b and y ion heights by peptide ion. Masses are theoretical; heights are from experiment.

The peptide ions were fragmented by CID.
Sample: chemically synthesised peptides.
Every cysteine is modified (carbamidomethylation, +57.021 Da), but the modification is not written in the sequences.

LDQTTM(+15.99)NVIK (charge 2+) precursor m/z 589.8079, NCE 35
229.12 (int. 15) <b2>
260.20 (int. 32) <y2>
357.18 (int. 20) <b3>
359.27 (int. 7) <y3>
361.20 (int. 2) <y6++>
411.72 (int. 1) <y7++>
458.22 (int. 44) <b4>
473.31 (int. 28) <y4>
475.75 (int. 100) <y8++>
533.27 (int. 26) <y9++>
559.27 (int. 26) <b5>
620.34 (int. 36) <y5>
706.31 (int. 12) <b6>
721.39 (int. 67) <y6>
820.35 (int. 6) <b7>
822.44 (int. 93) <y7>
919.42 (int. 27) <b8>
950.50 (int. 34) <y8>
1032.50 (int. 52) <b9>
1065.52 (int. 9) <y9>

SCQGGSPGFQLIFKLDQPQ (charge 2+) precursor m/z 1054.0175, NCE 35
372.19 (int. 5) <y3>
376.13 (int. 2) <b3>
433.15 (int. 2) <b4>
487.21 (int. 2) <y4>
490.17 (int. 2) <b5>
551.32 (int. 1) <y9++>
577.20 (int. 8) <b6>
600.30 (int. 5) <y5>
615.35 (int. 2) <y10++>
674.26 (int. 2) <b7>
717.39 (int. 1) <y12++>
728.39 (int. 35) <y6>
731.28 (int. 4) <b8>
754.37 (int. 1) <b14++>
765.92 (int. 3) <y13++>
809.44 (int. 3) <y14++>
810.91 (int. 2) <b15++>
866.46 (int. 5) <y16++>
868.43 (int. 9) <b16++>
875.46 (int. 58) <y7>
878.35 (int. 11) <b9>
930.49 (int. 18) <y17++>
932.46 (int. 46) <b17++>
980.98 (int. 11) <b18++>
988.55 (int. 33) <y8>
1006.40 (int. 8) <b10>
1010.50 (int. 2) <y18++>
1101.63 (int. 27) <y9>
1119.49 (int. 13) <b11>
1229.69 (int. 13) <y10>
1232.57 (int. 28) <b12>
1376.76 (int. 5) <y11>
1379.64 (int. 24) <b13>
1433.78 (int. 4) <y12>
1507.74 (int. 9) <b14>
1530.83 (int. 87) <y13>
1617.86 (int. 7) <y14>
1620.82 (int. 17) <b15>
1674.89 (int. 5) <y15>
1731.91 (int. 8) <y16>
1735.85 (int. 35) <b16>
1859.96 (int. 1) <y17>
1863.91 (int. 100) <b17>

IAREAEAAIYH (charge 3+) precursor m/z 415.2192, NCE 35
156.08 (int. 15) <y1>
171.12 (int. 1) <b3++>
185.13 (int. 9) <b2>
216.62 (int. 5) <y3++>
235.64 (int. 1) <b4++>
252.13 (int. 20) <y4++>
271.16 (int. 5) <b5++>
287.65 (int. 38) <y5++>
319.14 (int. 39) <y2>
335.68 (int. 55) <b6++>
341.23 (int. 8) <b3>
352.17 (int. 2) <y6++>
371.20 (int. 39) <b7++>
387.69 (int. 1) <y7++>
406.72 (int. 27) <b8++>
432.22 (int. 86) <y3>
452.21 (int. 2) <y8++>
463.26 (int. 8) <b9++>
470.27 (int. 4) <b4>
503.26 (int. 99) <y4>
530.26 (int. 52) <y9++>
541.31 (int. 17) <b5>
544.79 (int. 2) <b10++>
565.78 (int. 100) <y10++>
574.30 (int. 78) <y5>
670.35 (int. 48) <b6>
703.34 (int. 7) <y6>
741.39 (int. 20) <b7>
812.43 (int. 10) <b8>
903.42 (int. 1) <y8>
925.51 (int. 1) <b9>

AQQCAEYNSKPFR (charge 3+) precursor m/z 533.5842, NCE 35
175.12 (int. 1) <y1>
200.10 (int. 29) <b2>
210.12 (int. 1) <y3++>
274.17 (int. 1) <y4++>
317.69 (int. 2) <y5++>
322.19 (int. 3) <y2>
328.16 (int. 7) <b3>
374.71 (int. 3) <y6++>
419.24 (int. 12) <y3>
456.24 (int. 28) <y7++>
488.19 (int. 7) <b4>
520.76 (int. 18) <y8++>
547.34 (int. 2) <y4>
556.28 (int. 20) <y9++>
559.23 (int. 2) <b5>
634.37 (int. 2) <y5>
636.30 (int. 100) <y10++>
639.28 (int. 1) <b11++>
688.27 (int. 5) <b6>
712.82 (int. 1) <b12++>
748.41 (int. 2) <y6>
764.35 (int. 5) <y12++>
851.34 (int. 2) <b7>
911.47 (int. 1) <y7>
965.38 (int. 1) <b8>
1040.52 (int. 1) <y8>
1052.41 (int. 1) <b9>
1111.55 (int. 1) <y9>
1180.51 (int. 1) <b10>

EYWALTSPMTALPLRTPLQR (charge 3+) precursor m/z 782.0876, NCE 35
257.16 (int. 1) <y4++>
293.11 (int. 1) <b2>
303.18 (int. 1) <y2>
385.74 (int. 1) <y6++>
416.26 (int. 1) <y3>
442.28 (int. 1) <y7++>
479.19 (int. 4) <b3>
490.80 (int. 4) <y8++>
513.31 (int. 1) <y4>
547.35 (int. 3) <y9++>
550.23 (int. 6) <b4>
582.86 (int. 1) <y10++>
614.36 (int. 1) <y5>
633.39 (int. 1) <y11++>
663.31 (int. 14) <b5>
698.91 (int. 1) <y12++>
747.43 (int. 24) <y13++>
764.36 (int. 15) <b6>
770.46 (int. 25) <y6>
790.95 (int. 35) <y14++>
841.47 (int. 100) <y15++>
851.39 (int. 2) <b7>
865.95 (int. 1) <b15++>
883.55 (int. 1) <y7>
898.02 (int. 44) <y16++>
916.47 (int. 1) <b16++>
933.54 (int. 30) <y17++>
965.00 (int. 1) <b17++>
1021.54 (int. 1) <b18++>
1026.57 (int. 16) <y18++>
1079.49 (int. 1) <b9>
1085.57 (int. 1) <b19++>
1093.68 (int. 1) <y9>
1164.72 (int. 1) <y10>
1265.77 (int. 1) <y11>
1364.66 (int. 1) <b12>

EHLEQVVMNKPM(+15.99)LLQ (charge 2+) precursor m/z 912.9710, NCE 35
260.16 (int. 1) <y2>
267.11 (int. 1) <b2>
373.24 (int. 1) <y3>
380.19 (int. 5) <b3>
418.22 (int. 1) <b7++>
430.24 (int. 1) <y7++>
509.24 (int. 5) <b4>
520.28 (int. 1) <y4>
545.29 (int. 1) <y9++>
617.33 (int. 21) <y5>
637.29 (int. 7) <b5>
653.33 (int. 1) <b11++>
658.86 (int. 1) <y11++>
723.38 (int. 1) <y12++>
726.85 (int. 2) <b12++>
736.36 (int. 32) <b6>
745.43 (int. 16) <y6>
779.92 (int. 1) <y13++>
783.39 (int. 14) <b13++>
835.43 (int. 44) <b7>
839.94 (int. 100) <b14++>
848.45 (int. 5) <y14++>
859.47 (int. 23) <y7>
966.47 (int. 21) <b8>
990.51 (int. 42) <y8>
1080.51 (int. 16) <b9>
1089.58 (int. 38) <y9>
1188.65 (int. 11) <y10>
1208.61 (int. 13) <b10>
1305.66 (int. 1) <b11>
1316.71 (int. 7) <y11>
1445.75 (int. 8) <y12>
1452.70 (int. 2) <b12>
1558.83 (int. 5) <y13>
1565.78 (int. 2) <b13>
1678.87 (int. 2) <b14>

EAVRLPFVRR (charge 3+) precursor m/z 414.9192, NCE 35
166.11 (int. 1) <y2++>
175.12 (int. 92) <y1>
201.09 (int. 9) <b2>
215.65 (int. 10) <y3++>
228.63 (int. 1) <b4++>
285.17 (int. 4) <b5++>
289.18 (int. 6) <y4++>
300.16 (int. 3) <b3>
331.22 (int. 18) <y2>
333.70 (int. 6) <b6++>
337.71 (int. 100) <y5++>
394.25 (int. 84) <y6++>
407.23 (int. 2) <b7++>
430.29 (int. 28) <y3>
456.26 (int. 20) <b4>
472.30 (int. 11) <y7++>
521.84 (int. 41) <y8++>
534.82 (int. 93) <b9++>
557.35 (int. 32) <y9++>
569.34 (int. 18) <b5>
577.36 (int. 13) <y4>
666.39 (int. 1) <b6>
674.41 (int. 9) <y5>
787.49 (int. 1) <y6>
813.46 (int. 10) <b7>
912.53 (int. 7) <b8>

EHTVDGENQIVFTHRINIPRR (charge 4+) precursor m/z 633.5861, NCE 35
181.12 (int. 1) <y4+++>
184.58 (int. 1) <b3++>
214.64 (int. 1) <y3++>
219.14 (int. 1) <y5+++>
234.12 (int. 1) <b4++>
256.83 (int. 1) <y6+++>
267.11 (int. 15) <b2>
271.18 (int. 1) <y4++>
308.87 (int. 1) <y7+++>
320.14 (int. 1) <b6++>
328.20 (int. 1) <y5++>
331.22 (int. 1) <y2>
368.16 (int. 2) <b3>
384.66 (int. 3) <b7++>
388.24 (int. 1) <y9+++>
428.27 (int. 5) <y3>
437.26 (int. 4) <y10+++>
441.68 (int. 4) <b8++>
462.80 (int. 3) <y7++>
467.22 (int. 2) <b4>
470.28 (int. 15) <y11+++>
505.71 (int. 3) <b9++>
507.98 (int. 6) <y12+++>
531.33 (int. 8) <y8++>
536.59 (int. 3) <b14+++>
550.66 (int. 3) <y13+++>
562.25 (int. 4) <b10++>
581.85 (int. 16) <y9++>
582.25 (int. 16) <b5>
588.68 (int. 26) <y14+++>
639.27 (int. 2) <b6>
655.38 (int. 22) <y10++>
655.40 (int. 22) <y5>
664.33 (int. 1) <b17+++>
685.32 (int. 2) <b12++>
702.02 (int. 3) <b18+++>
704.92 (int. 58) <y11++>
722.06 (int. 100) <y18+++>
734.37 (int. 2) <b19+++>
761.46 (int. 20) <y12++>
768.32 (int. 10) <b7>
768.48 (int. 10) <y6>
786.41 (int. 7) <b20+++>
801.43 (int. 7) <y20+++>
804.38 (int. 2) <b14++>
825.49 (int. 3) <y13++>
882.36 (int. 4) <b8>
882.43 (int. 4) <b15++>
882.51 (int. 4) <y14++>
924.59 (int. 1) <y7>
947.03 (int. 2) <y15++>
975.54 (int. 4) <y16++>
995.99 (int. 2) <b17++>
1010.42 (int. 4) <b9>
1033.06 (int. 5) <y17++>
1052.53 (int. 1) <b18++>
1082.59 (int. 1) <y18++>
1123.50 (int. 1) <b10>
1133.11 (int. 1) <y19++>
1179.11 (int. 1) <b20++>
1222.57 (int. 1) <b11>
1369.64 (int. 1) <b12>

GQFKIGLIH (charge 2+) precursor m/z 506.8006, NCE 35
156.08 (int. 51) <y1>
186.09 (int. 29) <b2>
231.13 (int. 3) <b4++>
269.16 (int. 21) <y2>
316.18 (int. 2) <b6++>
333.16 (int. 19) <b3>
340.73 (int. 2) <y6++>
372.72 (int. 1) <b7++>
382.24 (int. 6) <y3>
414.26 (int. 40) <y7++>
429.27 (int. 1) <b8++>
439.27 (int. 57) <y4>
461.25 (int. 8) <b4>
478.29 (int. 4) <y8++>
552.35 (int. 63) <y5>
574.33 (int. 28) <b5>
631.36 (int. 6) <b6>
680.45 (int. 43) <y6>
744.44 (int. 25) <b7>
827.51 (int. 71) <y7>
857.52 (int. 100) <b8>

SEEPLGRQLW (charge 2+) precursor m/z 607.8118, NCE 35
205.10 (int. 27) <y1>
217.08 (int. 21) <b2>
318.18 (int. 17) <y2>
330.18 (int. 3) <y5++>
346.12 (int. 28) <b3>
385.20 (int. 1) <b7++>
386.73 (int. 2) <y6++>
435.25 (int. 71) <y7++>
443.18 (int. 3) <b4>
446.24 (int. 3) <y3>
449.22 (int. 4) <b8++>
499.77 (int. 27) <y8++>
505.77 (int. 64) <b9++>
556.26 (int. 15) <b5>
564.30 (int. 1) <y9++>
602.34 (int. 4) <y4>
613.28 (int. 1) <b6>
659.36 (int. 37) <y5>
769.38 (int. 9) <b7>
772.45 (int. 6) <y6>
869.50 (int. 100) <y7>
897.44 (int. 23) <b8>
998.54 (int. 11) <y8>
1010.53 (int. 67) <b9>
1127.58 (int. 1) <y9>

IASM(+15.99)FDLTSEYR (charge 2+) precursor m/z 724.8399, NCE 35
272.16 (int. 5) <b3>
338.18 (int. 27) <y2>
419.20 (int. 6) <b4>
442.21 (int. 1) <y7++>
467.22 (int. 13) <y3>
515.75 (int. 1) <y8++>
554.26 (int. 51) <y4>
566.26 (int. 7) <b5>
589.26 (int. 9) <y9++>
632.78 (int. 100) <y10++>
655.30 (int. 62) <y5>
668.30 (int. 9) <y11++>
681.29 (int. 19) <b6>
768.39 (int. 33) <y6>
794.38 (int. 13) <b7>
883.42 (int. 55) <y7>
895.42 (int. 7) <b8>
982.46 (int. 1) <b9>
1030.48 (int. 66) <y8>
1111.50 (int. 7) <b10>
1177.52 (int. 12) <y9>
1264.55 (int. 22) <y10>
1274.56 (int. 4) <b11>
1335.59 (int. 4) <y11>

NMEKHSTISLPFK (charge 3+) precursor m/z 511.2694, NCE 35
147.11 (int. 3) <y1>
196.12 (int. 1) <y3++>
246.09 (int. 15) <b2>
252.12 (int. 2) <b4++>
252.66 (int. 2) <y4++>
294.18 (int. 3) <y2>
296.18 (int. 3) <y5++>
320.65 (int. 8) <b5++>
352.72 (int. 6) <y6++>
364.16 (int. 13) <b6++>
375.13 (int. 13) <b3>
391.23 (int. 30) <y3>
403.24 (int. 4) <y7++>
414.69 (int. 16) <b7++>
471.23 (int. 22) <b8++>
504.32 (int. 23) <y4>
514.75 (int. 1) <b9++>
515.29 (int. 7) <y9++>
571.29 (int. 20) <b10++>
579.34 (int. 32) <y10++>
591.35 (int. 80) <y5>
640.29 (int. 8) <b5>
643.86 (int. 100) <y11++>
693.35 (int. 20) <b12++>
704.43 (int. 45) <y6>
709.38 (int. 34) <y12++>
727.32 (int. 6) <b6>
805.48 (int. 14) <y7>
828.37 (int. 3) <b7>
892.51 (int. 13) <y8>
941.45 (int. 1) <b8>
1028.48 (int. 1) <b9>
1029.57 (int. 3) <y9>
1141.57 (int. 2) <b10>

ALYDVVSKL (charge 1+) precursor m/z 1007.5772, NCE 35
347.23 (int. 15) <y3>
348.19 (int. 4) <b3>
446.30 (int. 34) <y4>
463.22 (int. 37) <b4>
545.37 (int. 30) <y5>
562.29 (int. 100) <b5>
660.39 (int. 12) <y6>
661.36 (int. 92) <b6>
748.39 (int. 65) <b7>
823.46 (int. 16) <y7>
876.48 (int. 38) <b8>
936.54 (int. 2) <y8>